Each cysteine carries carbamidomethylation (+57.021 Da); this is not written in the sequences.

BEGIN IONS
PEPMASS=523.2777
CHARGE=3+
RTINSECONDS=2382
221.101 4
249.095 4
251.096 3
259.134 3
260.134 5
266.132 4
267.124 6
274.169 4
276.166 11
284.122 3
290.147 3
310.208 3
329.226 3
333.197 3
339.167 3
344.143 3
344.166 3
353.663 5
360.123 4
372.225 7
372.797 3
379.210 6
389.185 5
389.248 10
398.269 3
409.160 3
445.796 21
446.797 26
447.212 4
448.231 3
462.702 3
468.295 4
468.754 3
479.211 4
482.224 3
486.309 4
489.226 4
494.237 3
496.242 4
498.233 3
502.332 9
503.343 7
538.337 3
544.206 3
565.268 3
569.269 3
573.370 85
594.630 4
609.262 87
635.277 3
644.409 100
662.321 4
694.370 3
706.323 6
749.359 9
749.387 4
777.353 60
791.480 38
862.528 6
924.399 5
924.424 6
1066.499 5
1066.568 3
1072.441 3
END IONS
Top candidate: HQLDDPAFAALLTR
Estimated confidence: very high, 99%
Error: -2.7 ppm
Bond coverage: 10 of 13
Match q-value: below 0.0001
Neutral mass: 1566.811 Da
Order taken from the database: H1-L3, T13-R14
Peaks accounted for: 249.095 b2-NH3, 276.166 y2, 284.122 int DPA, 344.143 int LDD, 353.663 b6++, 372.225 y3-NH3, 379.210 b3, 389.185 b7++, 389.248 y3, 489.226 b9-H2O++, 494.237 b4, 498.233 b9++, 502.332 y4, 573.370 y5, 609.262 b5, 644.409 y6, 706.323 b6, 749.359 a7, 777.353 b7, 791.480 y7, 862.528 y8, 924.424 b8, 1066.499 b10

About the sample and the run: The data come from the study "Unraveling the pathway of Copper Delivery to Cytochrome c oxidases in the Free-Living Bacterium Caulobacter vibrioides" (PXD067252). Species of origin: Caulobacter vibrioides NA1000. Digest: trypsin. Instrument used: timsTOF Pro.